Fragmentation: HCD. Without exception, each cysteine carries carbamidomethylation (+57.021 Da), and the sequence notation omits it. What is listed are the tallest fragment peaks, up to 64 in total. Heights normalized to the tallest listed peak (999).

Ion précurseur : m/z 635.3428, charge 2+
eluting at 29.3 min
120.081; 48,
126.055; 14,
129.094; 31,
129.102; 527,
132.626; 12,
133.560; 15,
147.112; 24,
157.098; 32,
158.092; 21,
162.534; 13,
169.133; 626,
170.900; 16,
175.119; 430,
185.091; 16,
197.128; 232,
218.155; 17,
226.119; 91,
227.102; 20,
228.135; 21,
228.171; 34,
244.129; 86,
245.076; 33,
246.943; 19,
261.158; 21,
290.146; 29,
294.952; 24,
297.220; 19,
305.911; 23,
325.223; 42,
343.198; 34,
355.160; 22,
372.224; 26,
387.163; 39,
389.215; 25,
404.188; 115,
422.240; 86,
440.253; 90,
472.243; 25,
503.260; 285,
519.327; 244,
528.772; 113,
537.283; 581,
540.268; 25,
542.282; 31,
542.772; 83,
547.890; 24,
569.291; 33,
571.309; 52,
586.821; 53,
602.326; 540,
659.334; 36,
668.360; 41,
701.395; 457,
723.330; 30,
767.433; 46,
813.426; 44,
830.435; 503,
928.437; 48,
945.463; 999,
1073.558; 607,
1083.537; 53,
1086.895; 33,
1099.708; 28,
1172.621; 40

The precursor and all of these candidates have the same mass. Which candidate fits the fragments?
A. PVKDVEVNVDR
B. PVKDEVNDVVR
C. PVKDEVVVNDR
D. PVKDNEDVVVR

C, i.e. PVKDEVVVNDR. Ion matches (b and y): 16 for A, 14 for B, 18 for C and 10 for D.

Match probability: 99%
Identified fragments:
175.119,y1
290.146,y2
404.188,y3
503.260,y4
602.326,y5
701.395,y6
830.435,y7
945.463,y8
1073.558,y9
537.283,y9^2+
1172.621,y10
586.821,y10^2+
197.128,b2
325.223,b3
440.253,b4
569.291,b5
668.360,b6
767.433,b7
158.092,y1-NH3
387.163,y3-NH3
928.437,y8-NH3
528.772,y9-NH3^2+
422.240,b4-H2O
169.133,a2
228.171,int. VK
244.129,int. KD
245.076,int. DE
343.198,int. VKD
472.243,int. VKDE